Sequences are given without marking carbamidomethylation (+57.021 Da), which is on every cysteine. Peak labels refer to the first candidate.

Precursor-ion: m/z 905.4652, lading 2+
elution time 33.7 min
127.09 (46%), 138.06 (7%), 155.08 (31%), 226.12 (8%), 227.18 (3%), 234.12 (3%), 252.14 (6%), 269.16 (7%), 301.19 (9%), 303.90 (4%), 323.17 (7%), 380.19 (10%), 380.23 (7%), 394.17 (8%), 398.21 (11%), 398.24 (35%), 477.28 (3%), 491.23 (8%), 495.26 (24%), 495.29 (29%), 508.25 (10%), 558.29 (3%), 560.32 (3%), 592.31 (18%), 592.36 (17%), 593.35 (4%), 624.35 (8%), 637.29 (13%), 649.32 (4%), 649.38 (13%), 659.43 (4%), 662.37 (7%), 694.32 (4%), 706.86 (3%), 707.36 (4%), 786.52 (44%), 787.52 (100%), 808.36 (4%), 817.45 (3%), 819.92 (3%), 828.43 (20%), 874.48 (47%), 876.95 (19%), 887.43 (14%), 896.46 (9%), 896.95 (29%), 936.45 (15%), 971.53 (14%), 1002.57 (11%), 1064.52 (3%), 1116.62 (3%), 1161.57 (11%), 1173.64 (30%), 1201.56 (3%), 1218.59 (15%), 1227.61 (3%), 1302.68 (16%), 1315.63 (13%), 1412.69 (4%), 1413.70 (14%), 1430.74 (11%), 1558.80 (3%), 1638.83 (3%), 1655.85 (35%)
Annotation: y3 = 301.19, y4 = 398.24, y5 = 495.29, y9 = 874.48, y10 = 1002.57, y11 = 1116.62, y12 = 1173.64, y13 = 1302.68, y14 = 1430.74, y15 = 1558.80, y16 = 1655.85, y16^2 = 828.43, y17^2 = 876.95, b2 = 155.08, b3 = 252.14, b4 = 380.19, b5 = 508.25, b6 = 637.29, b7 = 694.32, b8 = 808.36, b9 = 936.45, b11 = 1161.57, b12 = 1218.59, b13 = 1315.63, b14 = 1412.69, b14^2 = 706.86, y4-18 = 380.23, y14-17 = 1413.70, y14-17^2 = 707.36, y16-17 = 1638.83, y16-17^2 = 819.92, b3-18 = 234.12, b5-17 = 491.23, b12-17 = 1201.56, b13-18^2 = 649.32, a2 = 127.09, prec-18^2 = 896.46, prec-17^2 = 896.95, internal PQ = 226.12, internal PPQ = 323.17
ID: GPPQQEGNKPQGPPPPGK (99%)
Molecular formula: C79H124N24O25
Mass error: -0.6 ppm
Explained intensity: 63%
Backbone bonds with an ion: 14 of 17
Species: Homo sapiens
Observed mass: 1808.916 Da

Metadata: The sample was taken from Homo sapiens. Experimental condition: material: stimulated saliva; extract: LysC and trypsin digest; method: nano-LC C18 reversed phase, Q Exactive HF, top12 DDA HCD. Fragmentation type: HCD.